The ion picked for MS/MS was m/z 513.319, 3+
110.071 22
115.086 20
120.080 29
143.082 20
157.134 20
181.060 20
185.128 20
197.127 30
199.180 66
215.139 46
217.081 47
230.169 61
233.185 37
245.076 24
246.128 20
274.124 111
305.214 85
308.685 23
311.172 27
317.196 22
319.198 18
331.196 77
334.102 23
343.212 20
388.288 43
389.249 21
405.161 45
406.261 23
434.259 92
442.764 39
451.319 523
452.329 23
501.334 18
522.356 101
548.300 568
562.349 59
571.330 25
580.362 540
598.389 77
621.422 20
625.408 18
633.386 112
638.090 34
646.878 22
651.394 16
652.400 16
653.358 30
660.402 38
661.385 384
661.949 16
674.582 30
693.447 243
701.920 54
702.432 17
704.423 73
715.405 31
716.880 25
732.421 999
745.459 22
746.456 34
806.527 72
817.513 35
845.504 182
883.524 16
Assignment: [TMTpro]-ENLAILEK[TMTpro]
Match confidence: more likely than not
Alternative assignments: [TMTpro]-ENLALLEK[TMTpro] [less likely]
The sequence fits with Ile and with Leu.
Measured neutral mass: 1536.935 Da
Peak assignments under the best match:
b4 732.42
b2 548.30
y2 580.36
y1 451.32
b3 661.39
y3 693.45
b5 845.50
a3 633.39
b1 434.26
whole tag 305.21
a4 704.42
y4 806.53
y2-H2O 562.35
a5 817.51
a1 406.26
int. LA 185.13
int. LA-CO 157.13

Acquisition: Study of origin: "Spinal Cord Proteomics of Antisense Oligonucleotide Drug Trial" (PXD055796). Sample species: Homo sapiens. Sample conditions: run type: fraction series; material: spinal cord tissue; extract: high-pH reversed-phase peptide fraction; fraction: 87. The proteins were cleaved with trypsin. Precursors were fragmented using HCD; instrument: Orbitrap Astral.